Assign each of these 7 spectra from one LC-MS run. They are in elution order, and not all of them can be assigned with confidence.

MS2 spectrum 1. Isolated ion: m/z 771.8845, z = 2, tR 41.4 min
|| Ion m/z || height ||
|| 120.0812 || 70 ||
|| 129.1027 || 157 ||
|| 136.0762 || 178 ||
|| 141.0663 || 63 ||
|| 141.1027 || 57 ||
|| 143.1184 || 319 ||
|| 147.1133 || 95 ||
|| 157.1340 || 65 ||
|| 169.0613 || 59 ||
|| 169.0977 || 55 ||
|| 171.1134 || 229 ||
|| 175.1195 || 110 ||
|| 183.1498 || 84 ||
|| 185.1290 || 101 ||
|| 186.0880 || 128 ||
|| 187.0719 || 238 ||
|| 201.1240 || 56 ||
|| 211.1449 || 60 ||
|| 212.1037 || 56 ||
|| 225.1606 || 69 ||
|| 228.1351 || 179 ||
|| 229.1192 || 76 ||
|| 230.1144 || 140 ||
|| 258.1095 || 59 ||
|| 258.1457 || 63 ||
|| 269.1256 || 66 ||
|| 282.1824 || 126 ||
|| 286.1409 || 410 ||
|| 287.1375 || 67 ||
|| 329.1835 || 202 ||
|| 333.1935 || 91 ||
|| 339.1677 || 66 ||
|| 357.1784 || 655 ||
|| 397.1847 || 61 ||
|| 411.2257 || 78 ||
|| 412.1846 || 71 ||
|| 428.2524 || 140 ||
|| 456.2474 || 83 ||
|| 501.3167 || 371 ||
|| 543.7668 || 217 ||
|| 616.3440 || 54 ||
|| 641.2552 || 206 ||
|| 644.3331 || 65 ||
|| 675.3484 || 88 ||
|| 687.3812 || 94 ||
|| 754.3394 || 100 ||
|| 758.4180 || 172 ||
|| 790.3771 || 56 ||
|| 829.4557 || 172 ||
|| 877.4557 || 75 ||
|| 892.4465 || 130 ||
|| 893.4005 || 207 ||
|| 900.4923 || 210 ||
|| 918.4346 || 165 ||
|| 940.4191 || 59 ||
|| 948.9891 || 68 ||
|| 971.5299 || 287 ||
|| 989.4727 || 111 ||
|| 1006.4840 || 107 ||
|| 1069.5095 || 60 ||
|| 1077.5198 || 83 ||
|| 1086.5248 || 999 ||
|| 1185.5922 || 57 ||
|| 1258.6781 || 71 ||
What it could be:
1. AVGEVPAGADNDIWK picked at isotope +1	very high
Interpreted peaks: 1086.5248: y10, 357.1784: b4, 286.1409: int VGE, 143.1184: a2, 171.1134: b2, 543.7668: y10++, 329.1835: a4, 228.1351: b3, 918.4346: y8, 129.1027: y1-H2O, 428.2524: a5, 989.4727: y9, 147.1133: y1, 333.1935: y2, 675.3484: y5, 456.2474: b5, 412.1846: int PAGAD, 339.1677: b4-H2O, 1185.5922: y11, 790.3771: y6

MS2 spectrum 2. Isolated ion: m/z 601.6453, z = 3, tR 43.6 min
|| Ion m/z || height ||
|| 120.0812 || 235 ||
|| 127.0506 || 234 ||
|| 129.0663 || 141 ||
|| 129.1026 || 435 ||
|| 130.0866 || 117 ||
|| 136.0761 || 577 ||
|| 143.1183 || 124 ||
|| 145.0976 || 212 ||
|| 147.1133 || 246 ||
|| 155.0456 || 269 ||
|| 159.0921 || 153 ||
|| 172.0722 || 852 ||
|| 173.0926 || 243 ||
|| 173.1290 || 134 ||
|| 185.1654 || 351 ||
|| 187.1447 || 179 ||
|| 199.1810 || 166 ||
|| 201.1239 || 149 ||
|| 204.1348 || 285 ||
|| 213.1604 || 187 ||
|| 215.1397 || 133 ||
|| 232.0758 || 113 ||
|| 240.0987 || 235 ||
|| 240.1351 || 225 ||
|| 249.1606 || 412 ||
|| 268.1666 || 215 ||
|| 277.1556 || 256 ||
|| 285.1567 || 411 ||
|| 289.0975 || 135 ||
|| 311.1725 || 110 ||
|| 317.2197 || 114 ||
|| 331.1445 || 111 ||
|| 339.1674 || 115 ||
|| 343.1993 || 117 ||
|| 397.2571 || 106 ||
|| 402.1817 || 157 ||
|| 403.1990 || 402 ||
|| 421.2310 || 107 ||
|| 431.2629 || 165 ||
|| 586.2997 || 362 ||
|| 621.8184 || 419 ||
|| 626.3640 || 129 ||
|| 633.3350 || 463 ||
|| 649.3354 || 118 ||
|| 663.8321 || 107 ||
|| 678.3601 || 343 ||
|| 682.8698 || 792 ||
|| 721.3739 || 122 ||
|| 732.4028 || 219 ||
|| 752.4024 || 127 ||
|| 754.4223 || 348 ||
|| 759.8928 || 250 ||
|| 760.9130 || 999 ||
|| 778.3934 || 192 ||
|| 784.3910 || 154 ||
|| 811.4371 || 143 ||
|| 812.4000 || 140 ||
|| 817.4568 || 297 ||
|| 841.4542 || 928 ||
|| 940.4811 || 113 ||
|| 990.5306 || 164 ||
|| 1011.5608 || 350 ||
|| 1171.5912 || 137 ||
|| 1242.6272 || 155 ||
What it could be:
1. GNLYIAC(+57.02)GISGATQHLK	very high
Interpreted peaks: 841.4542: y8, 172.0722: b2, 136.0761: immonium Y, 129.1026: y1-H2O, 621.8184: y12++, 285.1567: b3, 586.2997: y11++, 1011.5608: y10, 754.4223: y7, 678.3601: y13++, 155.0456: b2-NH3, 759.8928: y14++, 147.1133: y1, 402.1817: int IAC(+57.02)G, 1242.6272: y12, 1171.5912: y11, 289.0975: int AC(+57.02)G, 626.3640: y5, 130.0866: y1-NH3, 331.1445: int C(+57.02)GI, 421.2310: y8++, 397.2571: y3

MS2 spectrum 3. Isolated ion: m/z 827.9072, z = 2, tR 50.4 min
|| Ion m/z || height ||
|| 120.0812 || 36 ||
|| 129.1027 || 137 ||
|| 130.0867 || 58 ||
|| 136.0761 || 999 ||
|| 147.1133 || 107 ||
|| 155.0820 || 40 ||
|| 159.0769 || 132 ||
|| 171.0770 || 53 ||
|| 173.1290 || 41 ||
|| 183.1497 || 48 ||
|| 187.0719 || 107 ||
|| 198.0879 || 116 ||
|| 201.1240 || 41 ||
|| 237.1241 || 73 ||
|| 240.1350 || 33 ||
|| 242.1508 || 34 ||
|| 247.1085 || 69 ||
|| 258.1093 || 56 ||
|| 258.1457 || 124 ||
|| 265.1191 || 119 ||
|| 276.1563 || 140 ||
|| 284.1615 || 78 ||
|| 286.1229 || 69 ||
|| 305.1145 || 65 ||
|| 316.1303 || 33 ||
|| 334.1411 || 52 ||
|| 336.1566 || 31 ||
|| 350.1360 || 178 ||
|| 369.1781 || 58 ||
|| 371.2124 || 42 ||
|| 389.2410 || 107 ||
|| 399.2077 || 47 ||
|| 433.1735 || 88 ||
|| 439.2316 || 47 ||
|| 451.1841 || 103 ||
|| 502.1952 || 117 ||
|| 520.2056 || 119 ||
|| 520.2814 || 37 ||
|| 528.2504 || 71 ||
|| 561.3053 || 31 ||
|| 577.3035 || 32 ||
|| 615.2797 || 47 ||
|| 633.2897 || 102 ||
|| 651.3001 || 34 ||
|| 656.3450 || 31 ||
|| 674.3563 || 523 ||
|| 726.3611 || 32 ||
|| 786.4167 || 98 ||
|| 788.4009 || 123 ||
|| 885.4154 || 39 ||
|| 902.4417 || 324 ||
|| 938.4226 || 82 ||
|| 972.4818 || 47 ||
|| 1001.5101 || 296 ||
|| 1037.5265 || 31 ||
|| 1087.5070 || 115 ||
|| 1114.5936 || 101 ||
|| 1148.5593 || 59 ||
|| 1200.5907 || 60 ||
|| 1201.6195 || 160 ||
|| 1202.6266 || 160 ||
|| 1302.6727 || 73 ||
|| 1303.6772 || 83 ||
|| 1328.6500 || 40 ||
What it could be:
1. DAYTSLVNNPGMIEK picked at isotope +3	very high
Interpreted peaks: 136.0761: immonium Y, 674.3563: y6, 902.4417: y8, 1001.5101: y9, 350.1360: b3, 1202.6266: y11 M+1, 1201.6195: y11, 276.1563: y2, 129.1027: y1-H2O, 159.0769: a2, 258.1457: y2-H2O, 788.4009: y7, 520.2056: b5-H2O, 265.1191: int YT, 389.2410: y3, 187.0719: b2, 147.1133: y1, 451.1841: b4, 633.2897: b6-H2O, 1114.5936: y10, 433.1735: b4-H2O, 1303.6772: y12 M+1, 1302.6727: y12, 237.1241: int YT-CO, 528.2504: int PGMIE, 247.1085: int YT-H2O, 286.1229: int PGM, 130.0867: y1-NH3, 399.2077: int PGMI, 201.1240: int SL, 173.1290: int SL-CO, 155.0820: int PG, 885.4154: y8-NH3, 520.2814: y4, 651.3001: b6, 577.3035: y5, 656.3450: y6-H2O, 336.1566: int AYT

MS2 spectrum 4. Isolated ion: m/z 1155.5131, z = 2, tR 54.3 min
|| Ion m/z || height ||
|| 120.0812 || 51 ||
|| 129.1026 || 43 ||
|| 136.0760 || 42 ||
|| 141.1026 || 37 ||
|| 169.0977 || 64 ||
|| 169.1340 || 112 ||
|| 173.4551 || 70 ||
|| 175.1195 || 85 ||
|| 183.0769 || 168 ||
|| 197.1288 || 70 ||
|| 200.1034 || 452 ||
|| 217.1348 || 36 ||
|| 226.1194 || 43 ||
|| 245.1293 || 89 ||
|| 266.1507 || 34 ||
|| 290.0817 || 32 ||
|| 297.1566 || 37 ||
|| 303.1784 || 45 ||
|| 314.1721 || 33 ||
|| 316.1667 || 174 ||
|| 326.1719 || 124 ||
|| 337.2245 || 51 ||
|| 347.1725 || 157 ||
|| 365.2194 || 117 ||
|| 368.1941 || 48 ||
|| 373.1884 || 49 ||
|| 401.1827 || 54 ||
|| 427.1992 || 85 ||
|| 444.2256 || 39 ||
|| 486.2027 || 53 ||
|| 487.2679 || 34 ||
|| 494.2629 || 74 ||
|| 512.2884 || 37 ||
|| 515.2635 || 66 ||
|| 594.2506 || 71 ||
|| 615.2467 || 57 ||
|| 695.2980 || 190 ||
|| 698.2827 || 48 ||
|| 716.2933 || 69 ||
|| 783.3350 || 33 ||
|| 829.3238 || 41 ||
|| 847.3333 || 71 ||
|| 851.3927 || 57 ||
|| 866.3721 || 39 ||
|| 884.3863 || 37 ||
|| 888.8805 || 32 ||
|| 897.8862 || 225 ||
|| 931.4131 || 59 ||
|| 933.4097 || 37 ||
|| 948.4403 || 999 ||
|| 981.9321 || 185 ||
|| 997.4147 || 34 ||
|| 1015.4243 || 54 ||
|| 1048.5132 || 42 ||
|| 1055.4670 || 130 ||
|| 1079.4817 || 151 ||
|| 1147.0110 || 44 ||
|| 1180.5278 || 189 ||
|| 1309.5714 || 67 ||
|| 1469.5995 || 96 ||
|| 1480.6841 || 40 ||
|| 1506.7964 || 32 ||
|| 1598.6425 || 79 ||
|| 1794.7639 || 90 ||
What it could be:
1. AQFPAPVEC(+57.02)ETMPGVTC(+57.02)MQR picked at isotope +1	very high
Interpreted peaks: 948.4403: y8, 200.1034: b2, 897.8862: y15++, 695.2980: y5, 1180.5278: y10, 981.9321: y17++, 316.1667: int FPA, 183.0769: b2-NH3, 347.1725: b3, 1079.4817: y9, 1055.4670: y18++, 326.1719: int PVE, 365.2194: int PAPV, 169.1340: int PV-CO, 1469.5995: y12, 1794.7639: y15, 245.1293: int FP, 175.1195: y1, 427.1992: b4-NH3, 1598.6425: y13, 494.2629: int PAPVE, 594.2506: y4, 197.1288: int PV, 716.2933: int PVEC(+57.02)ET, 1309.5714: y11, 515.2635: b5, 169.0977: int PA, 931.4131: y8-NH3, 851.3927: y7, 615.2467: int PVEC(+57.02)E, 486.2027: int PVEC(+57.02), 120.0812: immonium F, 373.1884: int QFP, 303.1784: y2, 444.2256: b4, 141.1026: int PA-CO, 933.4097: y16++, 217.1348: int FP-CO, 266.1507: int PAP, 487.2679: a5, 888.8805: y15-H2O++, 290.0817: int EC(+57.02)

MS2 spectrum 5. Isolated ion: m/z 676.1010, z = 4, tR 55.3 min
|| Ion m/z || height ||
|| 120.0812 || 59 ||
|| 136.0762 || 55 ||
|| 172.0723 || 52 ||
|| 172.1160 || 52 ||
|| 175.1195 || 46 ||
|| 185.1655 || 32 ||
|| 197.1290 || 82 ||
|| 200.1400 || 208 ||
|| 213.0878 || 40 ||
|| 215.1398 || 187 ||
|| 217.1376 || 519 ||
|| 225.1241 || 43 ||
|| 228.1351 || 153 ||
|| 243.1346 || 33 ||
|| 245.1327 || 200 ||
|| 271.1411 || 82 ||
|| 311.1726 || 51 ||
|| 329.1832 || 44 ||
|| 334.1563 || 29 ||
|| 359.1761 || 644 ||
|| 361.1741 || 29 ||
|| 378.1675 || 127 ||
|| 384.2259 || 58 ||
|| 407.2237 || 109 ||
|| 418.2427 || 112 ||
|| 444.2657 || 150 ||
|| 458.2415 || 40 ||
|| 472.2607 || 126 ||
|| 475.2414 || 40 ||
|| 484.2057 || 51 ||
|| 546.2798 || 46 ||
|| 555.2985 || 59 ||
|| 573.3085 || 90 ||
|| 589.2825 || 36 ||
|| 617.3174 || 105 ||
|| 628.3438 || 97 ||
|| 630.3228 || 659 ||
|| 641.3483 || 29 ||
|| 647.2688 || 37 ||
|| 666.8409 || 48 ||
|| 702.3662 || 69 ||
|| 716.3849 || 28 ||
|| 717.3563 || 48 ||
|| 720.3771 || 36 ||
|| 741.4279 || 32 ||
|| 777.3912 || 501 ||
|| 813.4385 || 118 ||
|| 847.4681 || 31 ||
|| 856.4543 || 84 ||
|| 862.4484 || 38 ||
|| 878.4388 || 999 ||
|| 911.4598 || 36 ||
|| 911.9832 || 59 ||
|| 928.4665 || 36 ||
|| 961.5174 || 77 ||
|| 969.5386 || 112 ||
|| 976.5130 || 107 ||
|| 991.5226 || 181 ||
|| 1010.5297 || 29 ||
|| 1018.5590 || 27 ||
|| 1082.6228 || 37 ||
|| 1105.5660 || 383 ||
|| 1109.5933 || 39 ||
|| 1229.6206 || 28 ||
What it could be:
1. EIGSDYIVVGRPITAAEDPVAAYHR picked at isotope +2	high
Interpreted peaks: 215.1398: a2, 813.4385: y7, 407.2237: y7++, 617.3174: y5, 961.5174: y18++, 911.9832: y17++, 136.0762: immonium Y, 484.2057: b5-H2O, 175.1195: y1, 546.2798: y4, 225.1241: b2-H2O, 475.2414: y3, 862.4484: y16++, 647.2688: b6-H2O, 928.4665: y8, 243.1346: b2, 641.3483: y18+++, 716.3849: y6

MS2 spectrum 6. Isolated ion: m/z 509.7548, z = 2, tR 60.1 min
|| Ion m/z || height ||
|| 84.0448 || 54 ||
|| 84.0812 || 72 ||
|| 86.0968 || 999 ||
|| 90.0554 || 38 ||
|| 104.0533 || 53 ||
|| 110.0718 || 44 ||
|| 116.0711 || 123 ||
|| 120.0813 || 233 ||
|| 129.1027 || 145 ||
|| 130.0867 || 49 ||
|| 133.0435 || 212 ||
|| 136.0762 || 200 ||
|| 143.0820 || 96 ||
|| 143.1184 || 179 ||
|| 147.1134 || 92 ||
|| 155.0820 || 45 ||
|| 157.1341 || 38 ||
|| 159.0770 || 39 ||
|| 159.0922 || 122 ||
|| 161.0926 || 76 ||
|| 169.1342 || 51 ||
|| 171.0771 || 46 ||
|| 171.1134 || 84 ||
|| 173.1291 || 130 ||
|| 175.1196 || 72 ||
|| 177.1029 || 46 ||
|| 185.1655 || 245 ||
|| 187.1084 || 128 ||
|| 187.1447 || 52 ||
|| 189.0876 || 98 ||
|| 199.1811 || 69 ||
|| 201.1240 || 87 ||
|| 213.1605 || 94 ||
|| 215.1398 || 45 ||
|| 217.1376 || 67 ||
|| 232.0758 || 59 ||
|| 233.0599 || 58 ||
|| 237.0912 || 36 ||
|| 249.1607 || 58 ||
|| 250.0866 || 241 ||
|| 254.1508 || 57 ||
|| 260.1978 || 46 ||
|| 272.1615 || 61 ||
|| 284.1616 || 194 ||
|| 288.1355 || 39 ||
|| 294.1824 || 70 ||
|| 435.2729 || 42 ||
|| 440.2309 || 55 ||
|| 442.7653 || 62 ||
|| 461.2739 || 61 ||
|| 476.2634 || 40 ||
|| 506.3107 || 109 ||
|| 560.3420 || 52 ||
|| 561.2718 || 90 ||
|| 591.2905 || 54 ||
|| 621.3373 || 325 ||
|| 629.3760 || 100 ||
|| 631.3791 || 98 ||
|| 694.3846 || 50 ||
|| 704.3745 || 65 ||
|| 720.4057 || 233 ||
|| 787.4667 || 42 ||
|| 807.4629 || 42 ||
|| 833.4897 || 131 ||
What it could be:
1. AVTWPTIC(+57.02)A	moderate
Interpreted peaks: 86.0968: immonium L/I, 250.0866: y2, 133.0435: immonium C(cam), 143.1184: a2, 159.0922: immonium W, 561.2718: y5, 171.1134: b2, 272.1615: b3, 232.0758: y2-H2O, 254.1508: b3-H2O, 440.2309: b4-H2O, 90.0554: y1

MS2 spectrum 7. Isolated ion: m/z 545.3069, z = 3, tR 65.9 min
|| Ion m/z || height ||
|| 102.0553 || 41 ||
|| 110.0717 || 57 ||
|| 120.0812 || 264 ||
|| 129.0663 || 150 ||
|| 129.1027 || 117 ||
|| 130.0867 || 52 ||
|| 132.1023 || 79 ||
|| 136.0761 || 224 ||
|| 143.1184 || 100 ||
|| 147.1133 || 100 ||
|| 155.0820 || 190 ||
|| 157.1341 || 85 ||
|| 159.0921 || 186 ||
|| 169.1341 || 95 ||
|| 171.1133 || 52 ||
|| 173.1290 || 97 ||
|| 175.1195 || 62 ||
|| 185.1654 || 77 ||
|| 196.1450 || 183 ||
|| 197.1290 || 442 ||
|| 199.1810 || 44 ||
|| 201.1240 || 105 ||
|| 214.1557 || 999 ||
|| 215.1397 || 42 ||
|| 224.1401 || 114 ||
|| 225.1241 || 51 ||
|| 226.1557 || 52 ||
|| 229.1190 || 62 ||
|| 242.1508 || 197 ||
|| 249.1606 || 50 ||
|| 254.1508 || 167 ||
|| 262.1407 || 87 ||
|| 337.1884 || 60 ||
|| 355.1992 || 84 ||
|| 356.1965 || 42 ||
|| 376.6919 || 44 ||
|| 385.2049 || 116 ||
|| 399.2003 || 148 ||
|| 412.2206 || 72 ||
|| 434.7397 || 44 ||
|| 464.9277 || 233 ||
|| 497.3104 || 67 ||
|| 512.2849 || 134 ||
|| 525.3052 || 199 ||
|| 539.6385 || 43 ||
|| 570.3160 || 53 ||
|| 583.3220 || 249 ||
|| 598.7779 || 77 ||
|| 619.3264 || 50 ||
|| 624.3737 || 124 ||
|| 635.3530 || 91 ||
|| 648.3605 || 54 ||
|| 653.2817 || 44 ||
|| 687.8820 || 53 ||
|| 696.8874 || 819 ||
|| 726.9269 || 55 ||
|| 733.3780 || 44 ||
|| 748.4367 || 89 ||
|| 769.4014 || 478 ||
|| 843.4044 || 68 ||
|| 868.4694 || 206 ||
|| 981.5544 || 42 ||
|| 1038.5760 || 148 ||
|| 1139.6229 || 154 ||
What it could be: no peptide assigned

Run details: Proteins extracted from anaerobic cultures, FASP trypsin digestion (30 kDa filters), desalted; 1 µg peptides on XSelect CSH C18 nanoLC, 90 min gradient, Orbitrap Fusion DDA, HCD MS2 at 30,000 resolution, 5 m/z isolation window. The sample: organism: mouse cecal microbiota; treatment: 100% U-13C glucose labelling; medium: deoxygenated M9 medium with 0.3 g/L sodium thioglycolate; setting: anaerobic incubation. Protease: trypsin. Fragmentation by HCD; spectra measured on Orbitrap Fusion Lumos.